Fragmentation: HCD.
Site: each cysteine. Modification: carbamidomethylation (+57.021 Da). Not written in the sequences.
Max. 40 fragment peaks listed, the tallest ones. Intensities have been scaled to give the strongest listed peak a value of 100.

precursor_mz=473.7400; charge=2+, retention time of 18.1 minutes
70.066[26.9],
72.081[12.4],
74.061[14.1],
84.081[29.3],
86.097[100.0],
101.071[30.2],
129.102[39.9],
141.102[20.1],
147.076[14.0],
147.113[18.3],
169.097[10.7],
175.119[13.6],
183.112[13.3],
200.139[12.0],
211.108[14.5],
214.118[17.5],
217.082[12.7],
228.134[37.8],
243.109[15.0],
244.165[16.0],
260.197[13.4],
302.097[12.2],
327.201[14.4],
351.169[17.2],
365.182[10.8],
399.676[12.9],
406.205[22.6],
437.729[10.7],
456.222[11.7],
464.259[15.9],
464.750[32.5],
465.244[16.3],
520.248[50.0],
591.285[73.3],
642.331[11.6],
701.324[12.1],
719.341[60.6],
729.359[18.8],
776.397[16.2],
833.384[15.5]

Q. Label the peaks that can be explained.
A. y1 +R = 175.119, y4 +SSG = 406.205, y5 +N = 520.248, y6 +A = 591.285, y7 +Q = 719.341, y8 +N = 833.384, b2 +LN = 228.134, y7-H2O++ = 351.169, b2-NH3 = 211.108, a2 = 200.139, internal NQ = 243.109, immonium L/I = 86.097, immonium Q = 101.071

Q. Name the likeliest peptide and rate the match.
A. LNQANSSGR
Confidence: very strong